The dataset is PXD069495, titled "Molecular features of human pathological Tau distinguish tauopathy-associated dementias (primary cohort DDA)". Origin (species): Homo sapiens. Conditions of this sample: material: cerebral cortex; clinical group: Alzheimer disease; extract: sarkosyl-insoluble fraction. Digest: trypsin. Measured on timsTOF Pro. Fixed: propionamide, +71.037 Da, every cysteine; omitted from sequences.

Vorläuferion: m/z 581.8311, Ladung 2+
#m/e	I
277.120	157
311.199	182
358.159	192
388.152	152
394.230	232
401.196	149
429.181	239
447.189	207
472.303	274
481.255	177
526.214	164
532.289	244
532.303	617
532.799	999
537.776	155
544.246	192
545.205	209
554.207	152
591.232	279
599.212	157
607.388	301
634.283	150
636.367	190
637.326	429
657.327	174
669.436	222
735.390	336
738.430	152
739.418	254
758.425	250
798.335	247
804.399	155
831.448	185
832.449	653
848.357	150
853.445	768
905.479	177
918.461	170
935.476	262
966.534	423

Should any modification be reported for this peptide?
No, nothing to report.

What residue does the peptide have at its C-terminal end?
The residue is lysine (K).

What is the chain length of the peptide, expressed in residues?
10 amino acid residues.

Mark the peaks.
y5 (607.388); y6 (738.430); y8 (966.534); y9++ (532.303); internal PLDMS (544.246)

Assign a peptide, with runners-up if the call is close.
VPLDMSLFLK
Estimated confidence: near certain